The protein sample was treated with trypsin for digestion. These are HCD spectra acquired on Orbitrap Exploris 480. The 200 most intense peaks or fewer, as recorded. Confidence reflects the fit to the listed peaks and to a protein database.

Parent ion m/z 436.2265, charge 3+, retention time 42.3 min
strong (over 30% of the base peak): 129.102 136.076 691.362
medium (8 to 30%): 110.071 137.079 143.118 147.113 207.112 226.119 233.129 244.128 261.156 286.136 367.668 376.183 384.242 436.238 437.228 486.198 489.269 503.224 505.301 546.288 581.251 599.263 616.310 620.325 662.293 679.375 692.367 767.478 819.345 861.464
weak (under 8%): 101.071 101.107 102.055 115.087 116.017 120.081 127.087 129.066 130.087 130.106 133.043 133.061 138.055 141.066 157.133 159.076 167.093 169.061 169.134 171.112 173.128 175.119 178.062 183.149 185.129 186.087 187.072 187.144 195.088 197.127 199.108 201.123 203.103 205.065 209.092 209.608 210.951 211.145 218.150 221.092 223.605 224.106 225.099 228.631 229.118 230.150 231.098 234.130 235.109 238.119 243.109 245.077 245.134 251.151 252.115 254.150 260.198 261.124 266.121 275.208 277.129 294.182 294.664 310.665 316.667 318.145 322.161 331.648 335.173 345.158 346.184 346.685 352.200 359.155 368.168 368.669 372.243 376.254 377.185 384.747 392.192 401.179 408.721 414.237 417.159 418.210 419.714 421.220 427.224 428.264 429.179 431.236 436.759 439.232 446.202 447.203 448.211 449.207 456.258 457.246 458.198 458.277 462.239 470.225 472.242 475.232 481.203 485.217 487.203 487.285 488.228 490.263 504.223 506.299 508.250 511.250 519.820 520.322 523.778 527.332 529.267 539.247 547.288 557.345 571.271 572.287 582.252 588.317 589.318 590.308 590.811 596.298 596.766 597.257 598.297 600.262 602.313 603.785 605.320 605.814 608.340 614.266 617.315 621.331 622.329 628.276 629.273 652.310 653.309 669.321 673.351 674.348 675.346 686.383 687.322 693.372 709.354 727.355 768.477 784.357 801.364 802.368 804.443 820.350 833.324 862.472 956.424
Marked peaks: y1 +K = 147.113; y2 +K = 275.208; y3 +T = 376.254; y4 +E = 505.301; y5 +D = 620.325; y5(2+) = 310.665; y6 +A = 691.362; y6(2+) = 346.184; y7 +L = 804.443; y8 +G = 861.464; y8(2+) = 431.236; y10(2+) +GQ = 523.778; b2 +PY = 261.124; b3 +G = 318.145; b4 +Q = 446.202; b5 +G = 503.224; b6 +L = 616.310; y1-H2O = 129.102; y1-NH3 = 130.087; y4-H2O = 487.285; y5-H2O = 602.313; y6-H2O = 673.351; y11-H2O(2+) = 596.298; b2-H2O = 243.109; b4-NH3 = 429.179; b5-H2O = 485.217; b5-NH3 = 486.198; b6-H2O = 598.297; b8-H2O = 784.357; a2 = 233.129; a4 = 418.210; a5 = 475.232; a6 = 588.317; internal ADET = 417.159; immonium Q = 101.071; immonium K = 101.107; immonium E = 102.055; immonium Y = 136.076; y1-H2O+i = 130.106; immonium Y+i = 137.079; a2+i = 234.130; y6(2+)+i = 346.685; b4+i = 447.203; b5-NH3+i = 487.203; b5+i = 504.223; a6+i = 589.318; b6+i = 617.315; y5+i = 621.331; y5+2i = 622.329; y6-H2O+i = 674.348; y6+i = 692.367; y6+2i = 693.372; y8+i = 862.472
Best candidate: PYGQGLADETKK (99%)
Molecular formula: C57H91N15O20 | Calculated monoisotopic mass: 1305.6565 Da | Mass error: +0.9 ppm | Explained intensity: 44% | Measured neutral mass: 1305.658 Da | Order not shown by the fragments: P1-Y2